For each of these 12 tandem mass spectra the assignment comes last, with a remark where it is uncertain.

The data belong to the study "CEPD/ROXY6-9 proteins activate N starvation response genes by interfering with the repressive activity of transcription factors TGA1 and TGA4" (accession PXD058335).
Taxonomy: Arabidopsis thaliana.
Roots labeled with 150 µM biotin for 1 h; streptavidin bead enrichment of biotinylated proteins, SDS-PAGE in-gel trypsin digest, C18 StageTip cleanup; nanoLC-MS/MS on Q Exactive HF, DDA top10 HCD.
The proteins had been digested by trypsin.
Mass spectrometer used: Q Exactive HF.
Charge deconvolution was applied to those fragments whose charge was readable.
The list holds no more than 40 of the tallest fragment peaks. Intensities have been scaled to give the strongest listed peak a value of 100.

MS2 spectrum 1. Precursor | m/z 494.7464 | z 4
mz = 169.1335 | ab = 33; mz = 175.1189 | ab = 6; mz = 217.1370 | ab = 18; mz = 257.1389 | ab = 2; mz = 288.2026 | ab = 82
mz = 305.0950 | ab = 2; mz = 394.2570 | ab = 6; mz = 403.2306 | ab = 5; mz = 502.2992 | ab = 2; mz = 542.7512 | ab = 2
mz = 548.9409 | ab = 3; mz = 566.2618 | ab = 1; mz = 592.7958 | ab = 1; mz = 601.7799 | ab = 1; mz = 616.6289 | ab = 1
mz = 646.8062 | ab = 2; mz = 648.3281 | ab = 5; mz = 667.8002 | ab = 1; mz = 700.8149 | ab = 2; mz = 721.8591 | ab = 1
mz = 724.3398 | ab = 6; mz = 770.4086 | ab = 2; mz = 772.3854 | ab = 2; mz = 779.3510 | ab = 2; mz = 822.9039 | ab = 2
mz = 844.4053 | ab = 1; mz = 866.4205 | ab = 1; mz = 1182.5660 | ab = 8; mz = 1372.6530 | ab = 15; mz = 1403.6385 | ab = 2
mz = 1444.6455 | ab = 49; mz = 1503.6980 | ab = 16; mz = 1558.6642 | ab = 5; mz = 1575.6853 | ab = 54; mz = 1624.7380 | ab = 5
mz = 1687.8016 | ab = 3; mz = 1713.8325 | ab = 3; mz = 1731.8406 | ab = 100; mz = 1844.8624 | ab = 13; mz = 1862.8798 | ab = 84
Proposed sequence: no reliable match

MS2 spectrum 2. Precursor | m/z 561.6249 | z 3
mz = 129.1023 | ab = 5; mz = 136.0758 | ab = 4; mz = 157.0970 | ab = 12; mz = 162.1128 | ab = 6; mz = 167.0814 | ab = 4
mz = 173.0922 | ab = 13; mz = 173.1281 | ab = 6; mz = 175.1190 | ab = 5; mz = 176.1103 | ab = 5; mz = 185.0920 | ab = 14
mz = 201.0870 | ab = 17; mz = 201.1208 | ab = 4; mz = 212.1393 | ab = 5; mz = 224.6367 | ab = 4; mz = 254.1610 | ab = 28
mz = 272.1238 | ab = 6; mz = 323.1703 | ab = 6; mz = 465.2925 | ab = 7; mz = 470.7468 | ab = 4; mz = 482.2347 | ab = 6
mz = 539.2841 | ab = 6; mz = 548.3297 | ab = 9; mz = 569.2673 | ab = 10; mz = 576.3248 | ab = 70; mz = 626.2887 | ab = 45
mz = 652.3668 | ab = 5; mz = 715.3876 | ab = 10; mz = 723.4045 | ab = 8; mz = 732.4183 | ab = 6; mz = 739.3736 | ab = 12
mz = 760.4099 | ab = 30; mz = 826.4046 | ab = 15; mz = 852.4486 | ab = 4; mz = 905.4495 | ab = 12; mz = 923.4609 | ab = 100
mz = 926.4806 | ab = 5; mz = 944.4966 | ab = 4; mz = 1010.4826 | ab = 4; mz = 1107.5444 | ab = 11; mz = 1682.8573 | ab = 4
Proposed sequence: RPPPQPSPSIGSGYSR (high, 99%)
Intensity explained: 82% | From protein: Protein ELC-like (ELCL, Q9FFY6) | Residues: 163-178 | Taxon: Arabidopsis thaliana | Order not shown by the fragments: R1-P2, G13-S15
Peak assignments: imm. Y at 136.0758; int(PS-28) at 157.0970; int(PS-18) at 167.0814; y1 at 175.1190; b3^2 at 176.1103; int(PS) at 185.0920; b4^2 at 224.6367; b2 at 254.1610; int(SPS) at 272.1238; int(PPQ) at 323.1703; y4 at 482.2347; int(PSPSIG) at 539.2841; a5 at 548.3297; y5 at 569.2673; b5 at 576.3248; y6 at 626.2887; a7 at 732.4183; y7 at 739.3736; b7 at 760.4099; y8 at 826.4046; y9-18 at 905.4495; y9 at 923.4609; b9-18 at 926.4806; b9 at 944.4966; y10 at 1010.4826; y11 at 1107.5444; precursor at 1682.8573

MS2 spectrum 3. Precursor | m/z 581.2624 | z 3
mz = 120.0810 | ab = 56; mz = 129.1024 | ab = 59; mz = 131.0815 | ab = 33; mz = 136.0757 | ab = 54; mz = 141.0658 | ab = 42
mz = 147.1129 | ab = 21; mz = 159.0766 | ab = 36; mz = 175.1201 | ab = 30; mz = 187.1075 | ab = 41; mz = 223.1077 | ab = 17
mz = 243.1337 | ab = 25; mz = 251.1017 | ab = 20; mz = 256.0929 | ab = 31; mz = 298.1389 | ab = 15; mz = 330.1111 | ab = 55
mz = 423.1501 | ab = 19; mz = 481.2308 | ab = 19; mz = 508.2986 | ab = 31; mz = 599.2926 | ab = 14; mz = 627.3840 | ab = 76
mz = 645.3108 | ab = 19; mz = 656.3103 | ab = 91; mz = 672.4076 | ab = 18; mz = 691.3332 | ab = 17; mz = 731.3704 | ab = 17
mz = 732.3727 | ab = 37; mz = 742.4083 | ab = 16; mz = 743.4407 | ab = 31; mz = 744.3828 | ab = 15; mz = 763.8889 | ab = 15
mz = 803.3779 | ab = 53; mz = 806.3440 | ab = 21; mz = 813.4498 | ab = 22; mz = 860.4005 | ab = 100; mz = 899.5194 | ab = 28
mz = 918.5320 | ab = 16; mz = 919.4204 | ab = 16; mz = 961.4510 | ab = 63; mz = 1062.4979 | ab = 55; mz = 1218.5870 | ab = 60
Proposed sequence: GTDSYGVTTGFGATS[+27.9949]HR (low, 55%); alternatively GTDSYGVTTGFGAT[+27.9949]SHR (very low, 30%)
Localization is not certain.
Peak assignments (top candidate): imm. F at 120.0810; a2 at 131.0815; imm. Y at 136.0757; b2-18 at 141.0658; b2 at 159.0766; y1 at 175.1201; int(SY-28) at 223.1077; int(SY) at 251.1017; b3-18 at 256.0929; int(DSYG) at 423.1501; y9^2 at 481.2308; y5 at 599.2926; y6 at 656.3103; y13^2 at 691.3332; y7 at 803.3779; y8 at 860.4005; y9 at 961.4510; y10 at 1062.4979; y12 at 1218.5870

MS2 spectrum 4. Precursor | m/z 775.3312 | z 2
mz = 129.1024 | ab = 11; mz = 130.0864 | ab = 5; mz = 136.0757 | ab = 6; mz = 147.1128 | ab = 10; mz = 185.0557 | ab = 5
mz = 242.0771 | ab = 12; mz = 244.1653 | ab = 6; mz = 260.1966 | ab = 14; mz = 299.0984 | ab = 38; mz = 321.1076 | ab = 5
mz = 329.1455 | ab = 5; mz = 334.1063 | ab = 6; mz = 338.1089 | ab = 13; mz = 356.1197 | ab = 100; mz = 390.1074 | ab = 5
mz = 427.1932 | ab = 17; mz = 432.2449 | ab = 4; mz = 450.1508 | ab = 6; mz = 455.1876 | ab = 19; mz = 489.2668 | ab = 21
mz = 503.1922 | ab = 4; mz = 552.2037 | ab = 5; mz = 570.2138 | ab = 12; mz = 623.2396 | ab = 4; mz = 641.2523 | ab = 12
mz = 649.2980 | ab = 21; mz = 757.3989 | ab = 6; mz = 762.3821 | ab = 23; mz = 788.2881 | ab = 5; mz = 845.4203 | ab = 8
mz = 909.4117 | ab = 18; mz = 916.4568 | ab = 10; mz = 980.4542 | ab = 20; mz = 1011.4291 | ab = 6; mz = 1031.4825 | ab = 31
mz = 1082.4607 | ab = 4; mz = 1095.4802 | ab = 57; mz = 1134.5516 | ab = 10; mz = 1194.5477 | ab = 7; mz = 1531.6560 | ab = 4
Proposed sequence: SN[-17.0265]GGGVDAM[+15.9949]LC[+57.0215]GGDIK (medium, 75%)
Peak assignments: y1-18 at 129.1024; y1-17 at 130.0864; y1 at 147.1128; b2 at 185.0557; b3 at 242.0771; y2 at 260.1966; b4 at 299.0984; int(GGVD) at 329.1455; int(DAM[+15.9949]) at 334.1063; b5-18 at 338.1089; b5 at 356.1197; int(C[+57.0215]GGD) at 390.1074; a6 at 427.1932; y4 at 432.2449; b6 at 455.1876; y5 at 489.2668; b7-18 at 552.2037; b7 at 570.2138; b8-18 at 623.2396; b8 at 641.2523; y6 at 649.2980; y7 at 762.3821; b9 at 788.2881; y8-64 at 845.4203; y8 at 909.4117; y9-64 at 916.4568; y9 at 980.4542; y10-64 at 1031.4825; y10 at 1095.4802; y11 at 1194.5477

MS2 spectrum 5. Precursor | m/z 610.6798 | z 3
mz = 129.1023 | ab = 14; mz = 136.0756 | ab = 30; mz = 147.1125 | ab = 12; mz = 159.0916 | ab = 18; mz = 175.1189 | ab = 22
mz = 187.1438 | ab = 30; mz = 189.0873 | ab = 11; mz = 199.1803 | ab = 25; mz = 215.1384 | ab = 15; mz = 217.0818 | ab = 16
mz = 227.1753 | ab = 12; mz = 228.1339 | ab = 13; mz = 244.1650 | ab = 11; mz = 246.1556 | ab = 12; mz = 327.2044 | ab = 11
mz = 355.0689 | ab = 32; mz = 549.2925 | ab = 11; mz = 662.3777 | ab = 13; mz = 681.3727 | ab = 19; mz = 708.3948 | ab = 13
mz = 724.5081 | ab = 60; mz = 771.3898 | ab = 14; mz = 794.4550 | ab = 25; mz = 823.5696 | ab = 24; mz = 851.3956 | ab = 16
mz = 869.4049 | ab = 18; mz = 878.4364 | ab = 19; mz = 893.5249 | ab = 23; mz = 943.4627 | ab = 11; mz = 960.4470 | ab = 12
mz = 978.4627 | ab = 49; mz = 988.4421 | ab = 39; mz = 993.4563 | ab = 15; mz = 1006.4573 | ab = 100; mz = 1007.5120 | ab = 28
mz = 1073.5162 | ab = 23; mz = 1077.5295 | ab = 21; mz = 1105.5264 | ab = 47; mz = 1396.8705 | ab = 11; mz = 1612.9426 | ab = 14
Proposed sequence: TDSEHLVSHVLPLLLR via the M+1 peak (medium, 80%)
Peak assignments: y1 at 175.1189; a2 at 189.0873; int(LL-28) at 199.1803; b2 at 217.0818; int(LL) at 227.1753; y6 at 724.5081; y7 at 823.5696; b8-18 at 851.3956; b8 at 869.4049; a9 at 978.4627; b9-18 at 988.4421; b9 at 1006.4573; a10 at 1077.5295; b10 at 1105.5264; y12 at 1396.8705; y14 at 1612.9426

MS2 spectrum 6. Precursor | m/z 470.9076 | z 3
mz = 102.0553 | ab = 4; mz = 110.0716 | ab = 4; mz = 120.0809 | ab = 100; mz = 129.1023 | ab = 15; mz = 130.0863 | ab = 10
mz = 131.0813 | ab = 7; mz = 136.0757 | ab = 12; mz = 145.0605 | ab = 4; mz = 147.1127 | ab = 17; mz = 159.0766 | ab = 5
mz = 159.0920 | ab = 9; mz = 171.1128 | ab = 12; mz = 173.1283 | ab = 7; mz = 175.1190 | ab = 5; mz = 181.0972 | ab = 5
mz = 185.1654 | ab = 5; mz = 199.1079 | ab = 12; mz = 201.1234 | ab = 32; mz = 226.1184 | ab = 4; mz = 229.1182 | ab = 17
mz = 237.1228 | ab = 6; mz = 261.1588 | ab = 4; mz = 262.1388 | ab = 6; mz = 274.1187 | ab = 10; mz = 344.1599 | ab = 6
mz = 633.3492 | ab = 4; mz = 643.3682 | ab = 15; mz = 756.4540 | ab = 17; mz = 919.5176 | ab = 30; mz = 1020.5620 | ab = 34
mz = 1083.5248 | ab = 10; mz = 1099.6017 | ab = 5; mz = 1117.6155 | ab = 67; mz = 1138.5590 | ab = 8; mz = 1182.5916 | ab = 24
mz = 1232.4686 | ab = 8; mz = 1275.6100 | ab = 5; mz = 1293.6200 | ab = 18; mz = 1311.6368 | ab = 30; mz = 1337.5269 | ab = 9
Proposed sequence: VEVTNAAIESLDK with a sodium ion in place of a proton (+21.982 Da); the site is not settled (low, 40%)
Peak assignments: imm. E at 102.0553; y1-18 at 129.1023; y1-17 at 130.0863; y1 at 147.1127; a2 at 201.1234; b2 at 229.1182; y2 at 262.1388; y10 at 1083.5248; y11 at 1182.5916; y12-18 at 1293.6200; y12 at 1311.6368

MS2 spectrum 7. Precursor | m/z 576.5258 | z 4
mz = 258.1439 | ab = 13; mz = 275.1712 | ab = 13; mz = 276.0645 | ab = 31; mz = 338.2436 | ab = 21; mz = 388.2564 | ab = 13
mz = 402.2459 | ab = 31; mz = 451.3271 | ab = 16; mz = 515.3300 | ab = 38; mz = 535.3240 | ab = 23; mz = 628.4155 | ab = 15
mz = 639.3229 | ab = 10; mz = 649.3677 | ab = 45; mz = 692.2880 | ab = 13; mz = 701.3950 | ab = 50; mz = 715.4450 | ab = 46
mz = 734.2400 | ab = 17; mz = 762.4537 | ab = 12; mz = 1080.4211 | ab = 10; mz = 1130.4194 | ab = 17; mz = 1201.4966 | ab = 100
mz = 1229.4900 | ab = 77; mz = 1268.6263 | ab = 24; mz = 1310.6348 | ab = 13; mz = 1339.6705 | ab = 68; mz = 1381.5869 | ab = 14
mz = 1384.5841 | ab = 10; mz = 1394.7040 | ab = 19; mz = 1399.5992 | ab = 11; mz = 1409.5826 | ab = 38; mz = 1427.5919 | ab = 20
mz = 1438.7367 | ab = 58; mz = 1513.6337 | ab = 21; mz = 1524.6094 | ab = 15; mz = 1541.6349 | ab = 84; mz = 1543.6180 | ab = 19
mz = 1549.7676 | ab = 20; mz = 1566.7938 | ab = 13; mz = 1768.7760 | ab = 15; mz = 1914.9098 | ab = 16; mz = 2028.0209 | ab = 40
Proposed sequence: none found

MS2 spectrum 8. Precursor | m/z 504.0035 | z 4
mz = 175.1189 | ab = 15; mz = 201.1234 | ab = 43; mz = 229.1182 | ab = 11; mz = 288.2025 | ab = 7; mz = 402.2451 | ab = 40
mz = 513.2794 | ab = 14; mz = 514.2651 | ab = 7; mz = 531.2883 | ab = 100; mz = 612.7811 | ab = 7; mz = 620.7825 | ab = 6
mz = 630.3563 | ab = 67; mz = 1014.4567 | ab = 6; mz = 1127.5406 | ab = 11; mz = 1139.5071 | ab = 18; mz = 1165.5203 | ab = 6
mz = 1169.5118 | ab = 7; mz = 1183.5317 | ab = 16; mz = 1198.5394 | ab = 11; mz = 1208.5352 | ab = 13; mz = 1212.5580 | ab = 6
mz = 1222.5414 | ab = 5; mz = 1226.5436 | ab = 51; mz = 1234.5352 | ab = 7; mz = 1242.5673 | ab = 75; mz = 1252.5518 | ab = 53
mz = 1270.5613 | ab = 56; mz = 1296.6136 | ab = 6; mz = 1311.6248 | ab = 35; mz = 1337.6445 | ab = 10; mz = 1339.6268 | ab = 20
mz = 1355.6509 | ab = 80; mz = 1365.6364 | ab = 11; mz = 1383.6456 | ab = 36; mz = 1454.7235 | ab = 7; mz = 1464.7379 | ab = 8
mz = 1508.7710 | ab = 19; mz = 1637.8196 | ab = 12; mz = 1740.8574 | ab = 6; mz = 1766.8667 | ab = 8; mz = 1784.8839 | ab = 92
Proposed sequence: DLFEGILQAGSTIVENLR plus a calcium ion in place of two protons (+37.947 Da), site not determined (fairly high, 90%)
Peak assignments: y1 at 175.1189; a2 at 201.1234; b2 at 229.1182; y2 at 288.2025; y3 at 402.2451; y4-18 at 513.2794; y4-17 at 514.2651; y4 at 531.2883; y5 at 630.3563; b11 at 1169.5118; a12 at 1242.5673; b12-18 at 1252.5518; b12 at 1270.5613; a13 at 1355.6509; b13-18 at 1365.6364; b13 at 1383.6456; y15 at 1637.8196; y16-18 at 1766.8667; y16 at 1784.8839

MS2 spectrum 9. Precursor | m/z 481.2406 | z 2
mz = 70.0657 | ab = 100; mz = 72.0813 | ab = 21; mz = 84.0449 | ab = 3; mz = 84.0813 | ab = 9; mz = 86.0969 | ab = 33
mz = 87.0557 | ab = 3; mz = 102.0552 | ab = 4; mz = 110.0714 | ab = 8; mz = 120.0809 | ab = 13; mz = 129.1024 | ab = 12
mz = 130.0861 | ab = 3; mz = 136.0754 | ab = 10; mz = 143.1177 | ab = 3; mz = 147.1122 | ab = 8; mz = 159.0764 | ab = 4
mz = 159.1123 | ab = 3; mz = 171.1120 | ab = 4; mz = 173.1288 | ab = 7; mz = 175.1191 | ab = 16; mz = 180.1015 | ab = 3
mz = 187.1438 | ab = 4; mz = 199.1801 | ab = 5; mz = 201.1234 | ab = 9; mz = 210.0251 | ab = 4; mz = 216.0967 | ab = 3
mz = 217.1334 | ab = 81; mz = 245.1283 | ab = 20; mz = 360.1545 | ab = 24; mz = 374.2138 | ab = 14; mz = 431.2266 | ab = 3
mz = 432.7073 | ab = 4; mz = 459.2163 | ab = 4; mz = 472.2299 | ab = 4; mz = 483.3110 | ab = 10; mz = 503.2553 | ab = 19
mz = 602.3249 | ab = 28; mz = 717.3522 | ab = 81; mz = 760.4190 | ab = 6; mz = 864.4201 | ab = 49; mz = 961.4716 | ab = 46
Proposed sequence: PFDVEAQR (high, 99%)
Intensity explained: 76% | Order not shown by the fragments: A6-Q7
Peak assignments: imm. P at 70.0657; imm. V at 72.0813; imm. E-18 at 84.0449; imm. E at 102.0552; imm. F at 120.0809; y1 at 175.1191; a2 at 217.1334; b2 at 245.1283; b3 at 360.1545; y3 at 374.2138; precursor-18^2 at 472.2299; y4 at 503.2553; y5 at 602.3249; y6 at 717.3522; y7 at 864.4201; precursor at 961.4716

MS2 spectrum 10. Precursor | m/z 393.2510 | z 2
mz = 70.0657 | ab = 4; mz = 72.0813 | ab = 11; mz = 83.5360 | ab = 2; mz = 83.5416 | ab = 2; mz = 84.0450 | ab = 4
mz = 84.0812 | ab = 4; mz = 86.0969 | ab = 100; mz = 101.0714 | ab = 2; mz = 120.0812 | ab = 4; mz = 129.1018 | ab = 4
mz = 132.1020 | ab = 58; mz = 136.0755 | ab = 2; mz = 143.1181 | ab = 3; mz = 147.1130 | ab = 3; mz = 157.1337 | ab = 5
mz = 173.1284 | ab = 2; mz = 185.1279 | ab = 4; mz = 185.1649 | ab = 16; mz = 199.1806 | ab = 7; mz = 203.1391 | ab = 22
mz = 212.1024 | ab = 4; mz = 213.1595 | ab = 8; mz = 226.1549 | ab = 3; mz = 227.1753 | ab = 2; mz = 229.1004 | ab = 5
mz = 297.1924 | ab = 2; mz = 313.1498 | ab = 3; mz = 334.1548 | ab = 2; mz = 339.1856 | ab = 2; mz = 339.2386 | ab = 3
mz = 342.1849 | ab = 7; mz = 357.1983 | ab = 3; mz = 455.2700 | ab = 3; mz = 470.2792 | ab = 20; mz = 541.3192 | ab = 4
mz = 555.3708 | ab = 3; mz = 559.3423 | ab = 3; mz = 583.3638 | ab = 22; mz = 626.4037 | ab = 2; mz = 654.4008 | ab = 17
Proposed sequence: KPMILAL (fairly high, 95%)
Intensity explained: 76% | Order not shown by the fragments: K1-P2
Peak assignments: imm. P at 70.0657; imm. K-17 at 84.0812; imm. L/I at 86.0969; y1 at 132.1020; y2-18 at 185.1279; int(IL-28) at 199.1806; y2 at 203.1391; b2 at 226.1549; int(IL) at 227.1753; int(PM) at 229.1004; b3-18 at 339.1856; int(PMI) at 342.1849; b3 at 357.1983; int(PMIL) at 455.2700; b4 at 470.2792; a5 at 555.3708; b5 at 583.3638; a6 at 626.4037; b6 at 654.4008

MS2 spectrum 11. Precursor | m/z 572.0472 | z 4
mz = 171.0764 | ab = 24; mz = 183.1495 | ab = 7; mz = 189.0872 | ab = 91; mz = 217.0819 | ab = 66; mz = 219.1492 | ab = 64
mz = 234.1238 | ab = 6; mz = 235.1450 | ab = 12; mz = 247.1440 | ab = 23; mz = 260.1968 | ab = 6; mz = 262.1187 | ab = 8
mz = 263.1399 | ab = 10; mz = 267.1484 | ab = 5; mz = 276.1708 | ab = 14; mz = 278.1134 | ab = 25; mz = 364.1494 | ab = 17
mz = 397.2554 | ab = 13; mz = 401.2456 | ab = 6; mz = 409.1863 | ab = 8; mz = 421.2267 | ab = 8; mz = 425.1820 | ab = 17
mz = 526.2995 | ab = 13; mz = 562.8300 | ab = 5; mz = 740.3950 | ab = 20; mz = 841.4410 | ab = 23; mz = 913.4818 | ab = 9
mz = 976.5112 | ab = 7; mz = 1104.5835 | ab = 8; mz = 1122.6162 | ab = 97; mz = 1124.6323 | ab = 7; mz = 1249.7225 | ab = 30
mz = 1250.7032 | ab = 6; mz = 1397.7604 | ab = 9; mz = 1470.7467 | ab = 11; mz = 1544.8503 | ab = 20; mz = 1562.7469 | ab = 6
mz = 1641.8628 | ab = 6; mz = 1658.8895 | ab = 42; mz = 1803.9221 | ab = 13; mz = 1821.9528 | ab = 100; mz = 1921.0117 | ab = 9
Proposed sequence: SEFVYNFFKPIATDVEHLK via the M+1 peak (high, 99%)
Intensity explained: 86% | Order not shown by the fragments: S1-E2, P10-A12, D14-V15, L18-K19
Peak assignments: a2 at 189.0872; b2 at 217.0819; int(FV-28) at 219.1492; int(NF-28) at 234.1238; int(VY-28) at 235.1450; int(FV) at 247.1440; y2 at 260.1968; int(NF) at 262.1187; int(VY) at 263.1399; int(FK) at 276.1708; int(YN) at 278.1134; b3 at 364.1494; y3 at 397.2554; int(NFF) at 409.1863; y7^2 at 421.2267; int(YNF) at 425.1820; y4 at 526.2995; y6 at 740.3950; y7 at 841.4410; y10 at 1122.6162; y11 at 1250.7032; y12 at 1397.7604; y13 at 1544.8503; y14-17 at 1641.8628; y14 at 1658.8895; y15-18 at 1803.9221; y15 at 1821.9528; y16 at 1921.0117

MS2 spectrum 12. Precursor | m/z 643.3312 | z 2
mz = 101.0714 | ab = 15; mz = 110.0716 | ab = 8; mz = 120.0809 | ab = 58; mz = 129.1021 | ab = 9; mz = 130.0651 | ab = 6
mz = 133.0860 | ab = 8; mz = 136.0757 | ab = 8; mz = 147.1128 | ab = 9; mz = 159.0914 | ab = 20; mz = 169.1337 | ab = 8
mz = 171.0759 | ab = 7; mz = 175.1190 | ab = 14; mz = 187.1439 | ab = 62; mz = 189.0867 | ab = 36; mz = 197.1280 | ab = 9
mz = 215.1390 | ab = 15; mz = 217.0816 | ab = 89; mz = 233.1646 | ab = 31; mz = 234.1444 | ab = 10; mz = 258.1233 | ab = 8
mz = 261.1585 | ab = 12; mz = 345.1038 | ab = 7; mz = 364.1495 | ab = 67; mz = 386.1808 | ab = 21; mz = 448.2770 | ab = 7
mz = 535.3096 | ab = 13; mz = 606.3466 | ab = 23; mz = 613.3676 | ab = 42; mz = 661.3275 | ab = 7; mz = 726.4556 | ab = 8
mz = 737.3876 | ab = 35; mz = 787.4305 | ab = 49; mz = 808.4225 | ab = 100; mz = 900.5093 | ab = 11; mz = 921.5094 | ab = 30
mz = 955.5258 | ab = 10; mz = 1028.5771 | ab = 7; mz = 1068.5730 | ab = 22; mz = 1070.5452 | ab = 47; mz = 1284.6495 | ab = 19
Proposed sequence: SEFIAMASTLSK via the M+1 peak (high, 99%)
Intensity explained: 68% | Order not shown by the fragments: S1-E2, T9-L10
Peak assignments: imm. F at 120.0809; y1-18 at 129.1021; y1 at 147.1128; int(TL-28) at 187.1439; a2 at 189.0867; int(TL-18) at 197.1280; int(TL) at 215.1390; b2 at 217.0816; int(FI-28) at 233.1646; y2 at 234.1444; int(FI) at 261.1585; b3 at 364.1495; y4 at 448.2770; y5 at 535.3096; y6 at 606.3466; y7 at 737.3876; y8 at 808.4225; y9 at 921.5094; y10 at 1068.5730; precursor at 1284.6495